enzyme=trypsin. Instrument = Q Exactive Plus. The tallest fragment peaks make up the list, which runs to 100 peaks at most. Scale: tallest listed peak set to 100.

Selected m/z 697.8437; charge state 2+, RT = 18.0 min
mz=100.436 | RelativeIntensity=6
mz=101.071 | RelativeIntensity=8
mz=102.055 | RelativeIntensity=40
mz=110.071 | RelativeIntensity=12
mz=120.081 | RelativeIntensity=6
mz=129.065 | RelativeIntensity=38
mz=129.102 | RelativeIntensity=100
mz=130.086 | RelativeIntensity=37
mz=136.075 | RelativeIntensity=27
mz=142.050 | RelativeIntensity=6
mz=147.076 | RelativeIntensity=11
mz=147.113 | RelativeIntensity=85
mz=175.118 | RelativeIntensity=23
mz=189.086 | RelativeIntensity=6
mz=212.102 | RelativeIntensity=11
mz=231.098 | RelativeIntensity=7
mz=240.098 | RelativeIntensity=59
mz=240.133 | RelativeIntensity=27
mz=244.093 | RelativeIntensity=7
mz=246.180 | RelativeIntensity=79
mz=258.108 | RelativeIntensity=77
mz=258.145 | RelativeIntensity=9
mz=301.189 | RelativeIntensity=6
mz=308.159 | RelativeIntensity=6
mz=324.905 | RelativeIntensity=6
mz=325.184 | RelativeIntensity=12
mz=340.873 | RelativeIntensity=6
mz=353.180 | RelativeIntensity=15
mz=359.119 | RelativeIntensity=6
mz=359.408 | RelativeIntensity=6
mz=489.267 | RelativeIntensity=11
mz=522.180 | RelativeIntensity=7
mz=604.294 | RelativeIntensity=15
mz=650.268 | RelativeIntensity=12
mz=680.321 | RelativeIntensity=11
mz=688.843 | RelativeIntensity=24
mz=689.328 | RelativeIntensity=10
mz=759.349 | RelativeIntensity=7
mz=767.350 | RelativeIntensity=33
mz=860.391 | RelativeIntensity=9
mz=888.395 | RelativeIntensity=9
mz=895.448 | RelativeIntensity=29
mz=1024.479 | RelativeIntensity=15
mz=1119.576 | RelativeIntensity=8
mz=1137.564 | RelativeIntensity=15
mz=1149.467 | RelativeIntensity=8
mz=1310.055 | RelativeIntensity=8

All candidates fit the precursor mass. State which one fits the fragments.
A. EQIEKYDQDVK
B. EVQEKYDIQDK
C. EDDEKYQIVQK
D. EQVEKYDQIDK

Pick A, EQIEKYDQDVK. b and y ions with a match: 9 for A, 1 for B, 1 for C and 3 for D.

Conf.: 99%
Peak annotations:
y1-18: 129.102
y1: 147.113
y2: 246.180
b2: 258.108
b2-18: 240.098
a1: 102.055
y1-17: 130.086
y6: 767.350
y7: 895.448
imm. Y: 136.075
int. EK-18: 240.133
precursor-18(2+): 688.843
y5: 604.294
y9: 1137.564
y8: 1024.479
b3-18: 353.180
y4: 489.267
precursor-17(2+): 689.328
int. EK: 258.145
b7-18: 888.395
y9-18: 1119.576
imm. Q: 101.071
int. YDQD: 522.180
int. DQ: 244.093
int. DQD: 359.119